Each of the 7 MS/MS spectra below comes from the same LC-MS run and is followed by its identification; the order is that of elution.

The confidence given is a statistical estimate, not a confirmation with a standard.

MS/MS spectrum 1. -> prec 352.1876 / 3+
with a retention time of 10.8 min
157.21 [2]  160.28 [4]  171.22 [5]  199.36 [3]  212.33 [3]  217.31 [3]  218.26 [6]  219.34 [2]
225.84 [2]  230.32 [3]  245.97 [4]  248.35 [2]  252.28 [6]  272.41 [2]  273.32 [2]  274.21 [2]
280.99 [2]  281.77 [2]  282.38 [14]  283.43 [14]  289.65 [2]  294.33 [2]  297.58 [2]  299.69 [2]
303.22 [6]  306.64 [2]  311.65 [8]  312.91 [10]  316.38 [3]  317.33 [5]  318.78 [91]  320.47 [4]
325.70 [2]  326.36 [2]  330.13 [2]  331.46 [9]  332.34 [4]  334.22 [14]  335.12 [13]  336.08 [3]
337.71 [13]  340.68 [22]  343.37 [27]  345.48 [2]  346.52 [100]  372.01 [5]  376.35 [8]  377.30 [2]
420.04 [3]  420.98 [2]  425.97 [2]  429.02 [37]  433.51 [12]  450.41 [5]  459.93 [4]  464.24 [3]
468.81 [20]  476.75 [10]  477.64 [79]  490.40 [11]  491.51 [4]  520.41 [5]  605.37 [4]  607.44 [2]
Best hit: TPNHDGGK[TMT6plex]
Estimated confidence: near certain
PTMs: a TMT 6/10/11-plex tag on K8 | Mass error: +0.3 ppm | Protein's organism: Mus musculus | Observed mass: 1053.541 Da
Explained peaks:
171.22 a2+
318.78 y7+++
331.46 b7-H2O++
346.52 prec-H2O+++
376.35 y1+
377.30 y1+ isotope
429.02 y6++
433.51 y2+
450.41 b4+
477.64 y7++
490.40 y3+
491.51 y3+ isotope
605.37 y4+

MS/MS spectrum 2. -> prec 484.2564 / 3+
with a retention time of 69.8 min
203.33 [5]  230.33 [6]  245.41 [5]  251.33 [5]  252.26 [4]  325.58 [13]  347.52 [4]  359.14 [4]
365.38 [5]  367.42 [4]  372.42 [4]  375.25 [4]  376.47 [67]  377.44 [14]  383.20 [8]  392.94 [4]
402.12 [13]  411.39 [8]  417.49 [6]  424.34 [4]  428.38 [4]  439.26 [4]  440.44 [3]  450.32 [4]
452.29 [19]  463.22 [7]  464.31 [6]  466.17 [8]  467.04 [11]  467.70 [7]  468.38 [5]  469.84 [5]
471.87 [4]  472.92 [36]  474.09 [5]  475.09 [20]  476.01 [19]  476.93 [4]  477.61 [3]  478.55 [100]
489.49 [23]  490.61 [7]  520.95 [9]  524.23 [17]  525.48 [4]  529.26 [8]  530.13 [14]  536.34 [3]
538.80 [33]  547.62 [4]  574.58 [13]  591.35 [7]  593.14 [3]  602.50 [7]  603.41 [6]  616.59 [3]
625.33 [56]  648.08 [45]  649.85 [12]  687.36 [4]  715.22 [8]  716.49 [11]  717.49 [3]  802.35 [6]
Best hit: SDTNRLDC[Carbamidomethyl]LK[TMT6plex]
Estimated confidence: very likely
PTMs: carbamidomethylation on C8 and a TMT 6/10/11-plex tag on K10 | Mass error: +1.7 ppm | Observed mass: 1449.747 Da
Explained peaks:
203.33 b2+
325.58 y3++
376.47 y1+
377.44 y1+ isotope
402.12 b7++
472.92 b8-H2O++
478.55 prec-H2O+++
489.49 y2+
490.61 y2+ isotope
574.58 y7++ or b5+
625.33 y8++

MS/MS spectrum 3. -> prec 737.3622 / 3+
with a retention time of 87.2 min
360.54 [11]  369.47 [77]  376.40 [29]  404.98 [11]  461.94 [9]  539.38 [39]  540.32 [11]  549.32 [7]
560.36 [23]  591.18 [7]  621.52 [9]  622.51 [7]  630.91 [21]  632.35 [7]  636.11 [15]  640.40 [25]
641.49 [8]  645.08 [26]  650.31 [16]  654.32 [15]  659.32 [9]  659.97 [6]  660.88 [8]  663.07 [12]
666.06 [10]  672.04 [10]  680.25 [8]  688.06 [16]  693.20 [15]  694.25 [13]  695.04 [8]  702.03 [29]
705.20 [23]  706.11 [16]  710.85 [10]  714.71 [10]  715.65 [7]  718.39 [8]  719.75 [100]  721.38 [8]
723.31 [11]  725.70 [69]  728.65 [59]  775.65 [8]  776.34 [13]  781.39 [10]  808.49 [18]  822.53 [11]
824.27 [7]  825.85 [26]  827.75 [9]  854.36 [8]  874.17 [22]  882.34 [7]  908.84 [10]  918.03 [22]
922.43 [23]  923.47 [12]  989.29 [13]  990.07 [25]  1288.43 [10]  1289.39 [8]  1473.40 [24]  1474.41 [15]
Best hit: MTSGSWTETHAVNAPTYK[TMT6plex]
Estimated confidence: near certain
PTMs: a TMT 6/10/11-plex tag on K18 | Mass error: -1.3 ppm | Observed mass: 2209.065 Da
Explained peaks:
369.47 y4++
376.40 y1+ or b7++
461.94 y6++
539.38 y2+
540.32 y2+ isotope
632.35 b6-H2O+
640.40 y3+
641.49 y3+ isotope
645.08 b12++
650.31 b6+
659.97 y16+++
666.06 y10++
702.03 b13++
721.38 y11-H2O++
723.31 a7+
781.39 y12++
808.49 y5+
874.17 y13++
922.43 y6+
923.47 y6+ isotope
1288.43 b12+
1289.39 b12+ isotope

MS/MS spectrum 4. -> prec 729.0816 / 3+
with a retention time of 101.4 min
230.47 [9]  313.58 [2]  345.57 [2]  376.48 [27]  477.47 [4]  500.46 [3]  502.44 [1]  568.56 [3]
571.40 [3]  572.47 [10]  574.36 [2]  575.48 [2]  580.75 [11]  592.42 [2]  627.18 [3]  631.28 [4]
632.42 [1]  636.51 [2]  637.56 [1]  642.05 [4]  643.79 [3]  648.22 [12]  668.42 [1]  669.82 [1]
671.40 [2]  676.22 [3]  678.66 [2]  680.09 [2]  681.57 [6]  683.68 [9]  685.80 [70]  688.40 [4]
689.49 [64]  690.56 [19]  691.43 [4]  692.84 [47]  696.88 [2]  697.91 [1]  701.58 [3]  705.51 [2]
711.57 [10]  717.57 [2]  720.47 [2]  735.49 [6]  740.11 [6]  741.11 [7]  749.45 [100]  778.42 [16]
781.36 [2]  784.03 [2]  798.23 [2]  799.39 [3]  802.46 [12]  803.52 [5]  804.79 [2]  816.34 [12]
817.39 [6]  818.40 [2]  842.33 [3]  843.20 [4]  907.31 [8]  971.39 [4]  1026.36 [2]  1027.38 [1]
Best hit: IMQEEGQPLK[TMT6plex]LPDTK[TMT6plex]
Estimated confidence: near certain
PTMs: a TMT 6/10/11-plex tag on K10 and a TMT 6/10/11-plex tag on K15 | Mass error: -0.0 ppm | Protein's organism: Mus musculus | Observed mass: 2184.223 Da
Explained peaks:
376.48 y1+
477.47 y2+
580.75 y6++
592.42 y3+
631.28 b5+
632.42 b5+ isotope
683.68 b10-H2O++
685.80 y8++
688.40 b6+
689.49 y4+
690.56 y4+ isotope
692.84 b10++
778.42 y10++
799.39 b7-NH3+
802.46 y5+
803.52 y5+ isotope
816.34 b7+
817.39 b7+ isotope
907.31 y12++
971.39 y13++

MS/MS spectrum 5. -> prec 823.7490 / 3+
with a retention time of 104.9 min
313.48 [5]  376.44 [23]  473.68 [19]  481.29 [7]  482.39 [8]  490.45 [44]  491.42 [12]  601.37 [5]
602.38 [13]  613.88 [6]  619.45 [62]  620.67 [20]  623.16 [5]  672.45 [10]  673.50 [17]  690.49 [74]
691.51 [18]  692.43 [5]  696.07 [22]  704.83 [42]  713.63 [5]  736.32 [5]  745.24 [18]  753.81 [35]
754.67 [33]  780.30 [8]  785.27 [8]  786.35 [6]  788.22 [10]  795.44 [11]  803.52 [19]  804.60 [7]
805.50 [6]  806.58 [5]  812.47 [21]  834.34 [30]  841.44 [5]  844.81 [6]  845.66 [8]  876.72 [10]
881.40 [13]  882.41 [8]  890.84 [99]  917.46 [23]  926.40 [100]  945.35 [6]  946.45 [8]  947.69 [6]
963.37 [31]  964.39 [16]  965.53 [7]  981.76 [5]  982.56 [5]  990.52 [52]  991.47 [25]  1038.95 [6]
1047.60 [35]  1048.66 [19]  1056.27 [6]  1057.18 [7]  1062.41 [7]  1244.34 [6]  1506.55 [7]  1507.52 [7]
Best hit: NVDK[TMT6plex]NDEAEYVC[Carbamidomethyl]IAENK[TMT6plex]
Estimated confidence: near certain
PTMs: a TMT 6/10/11-plex tag on K4, carbamidomethylation on C12 and a TMT 6/10/11-plex tag on K17 | Mass error: -0.3 ppm | Protein's organism: Mus musculus | Observed mass: 2468.225 Da
Explained peaks:
376.44 y1+
482.39 y6++
490.45 y2+
491.42 y2+ isotope
601.37 y3-H2O+
602.38 y3-NH3+
619.45 y3+
623.16 b9++
672.45 y4-H2O+
673.50 y4-NH3+
690.49 y4+
691.51 y4+ isotope
704.83 b10++
713.63 y10++
745.24 b11-H2O++ or b11-NH3++
753.81 b11++
803.52 y5+
804.60 y5+ isotope
834.34 b12++
881.40 b13-H2O++
890.84 b13++
926.40 b14++
990.52 b15++
1047.60 b16++

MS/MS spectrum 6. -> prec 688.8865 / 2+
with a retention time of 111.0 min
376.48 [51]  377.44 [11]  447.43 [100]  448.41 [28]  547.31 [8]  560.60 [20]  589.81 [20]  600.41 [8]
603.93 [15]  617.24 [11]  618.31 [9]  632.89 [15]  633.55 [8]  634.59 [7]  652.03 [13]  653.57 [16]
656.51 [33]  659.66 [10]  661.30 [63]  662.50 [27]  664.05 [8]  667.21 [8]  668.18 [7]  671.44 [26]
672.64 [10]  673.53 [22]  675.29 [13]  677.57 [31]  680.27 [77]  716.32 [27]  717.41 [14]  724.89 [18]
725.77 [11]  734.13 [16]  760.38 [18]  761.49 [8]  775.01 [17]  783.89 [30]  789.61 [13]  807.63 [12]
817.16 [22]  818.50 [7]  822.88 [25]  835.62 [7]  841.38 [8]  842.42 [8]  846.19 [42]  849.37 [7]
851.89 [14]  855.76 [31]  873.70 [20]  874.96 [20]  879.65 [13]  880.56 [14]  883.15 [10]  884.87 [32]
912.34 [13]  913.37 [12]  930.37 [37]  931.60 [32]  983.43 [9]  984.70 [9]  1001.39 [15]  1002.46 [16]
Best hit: MQEDLVTLAK[TMT6plex]
Estimated confidence: near certain
PTMs: a TMT 6/10/11-plex tag on K10 | Mass error: +0.0 ppm | Protein's organism: Mus musculus | Observed mass: 1375.758 Da
Explained peaks:
376.48 y1+
377.44 y1+ isotope
447.43 y2+
448.41 y2+ isotope
600.41 b5-NH3+
617.24 b5+
661.30 y4+
680.27 prec-H2O++
716.32 b6+
717.41 b6+ isotope
760.38 y5+
761.49 y5+ isotope
873.70 y6+
930.37 b8+
983.43 b9-H2O+
1001.39 b9+

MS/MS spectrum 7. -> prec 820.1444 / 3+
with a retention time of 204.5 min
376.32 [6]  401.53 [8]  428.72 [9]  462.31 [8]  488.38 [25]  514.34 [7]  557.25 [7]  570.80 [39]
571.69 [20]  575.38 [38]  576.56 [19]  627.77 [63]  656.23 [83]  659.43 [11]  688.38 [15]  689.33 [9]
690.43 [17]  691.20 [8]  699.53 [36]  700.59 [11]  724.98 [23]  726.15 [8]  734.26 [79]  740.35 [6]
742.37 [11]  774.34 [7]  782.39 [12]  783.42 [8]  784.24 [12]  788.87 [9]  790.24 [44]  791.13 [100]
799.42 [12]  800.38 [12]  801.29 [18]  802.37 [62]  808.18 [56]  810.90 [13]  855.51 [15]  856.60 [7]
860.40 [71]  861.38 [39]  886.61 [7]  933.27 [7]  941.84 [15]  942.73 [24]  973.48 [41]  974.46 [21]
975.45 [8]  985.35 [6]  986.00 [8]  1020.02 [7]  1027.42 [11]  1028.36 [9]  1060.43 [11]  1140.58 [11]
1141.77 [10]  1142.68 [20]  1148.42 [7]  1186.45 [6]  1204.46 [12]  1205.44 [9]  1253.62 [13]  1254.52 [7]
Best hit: [TMT6plex]-VQITAIGDILGSSIN[Deamidated]GLSSLIR at M+1
Estimated confidence: very likely
PTMs: a TMT 6/10/11-plex tag on the N-terminus and deamidation on N15 | Protein's organism: Mus musculus | Observed mass: 2457.411 Da (M+1 peak)
Explained peaks:
488.38 y4+
514.34 b8++
557.25 y5-H2O+
570.80 b9++
575.38 y5+
576.56 y5+ isotope
656.23 b11++
659.43 y13++
688.38 y6+
689.33 y6+ isotope
690.43 b12-H2O++
699.53 b12++
742.37 b5+
799.42 b14++
802.37 y16++
855.51 b6+
856.60 b6+ isotope
860.40 y8+
861.38 y8+ isotope
973.48 y9+
974.46 y9+ isotope
986.00 b18++
1020.02 b19-H2O++
1027.42 b8+
1028.36 b8+ isotope
1060.43 y10+
1140.58 b9+
1141.77 b9+ isotope
1253.62 b10+
1254.52 b10+ isotope

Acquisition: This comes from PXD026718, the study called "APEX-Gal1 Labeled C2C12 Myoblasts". The analysed material came from Mus musculus. Lysate methanol-precipitated, dissolved in urea, reduced with TCEP, alkylated with iodoacetamide, biotinylated proteins enriched on streptavidin beads, trypsin digested, TMT labeled and pooled; EASY PepMap RSLC C18 nanoLC on Orbitrap Fusion Tribrid. Recorded for this sample: strain: C2C12; material: myoblast cells; treatment: APEX-galectin-1 proximity labeling; extract: streptavidin enrichment of biotinylated proteins. Proteins were subjected to digestion with trypsin. Fragmentation was carried out by CID, with Orbitrap Fusion as the instrument. Fragment m/z values are accurate only to about 0.5.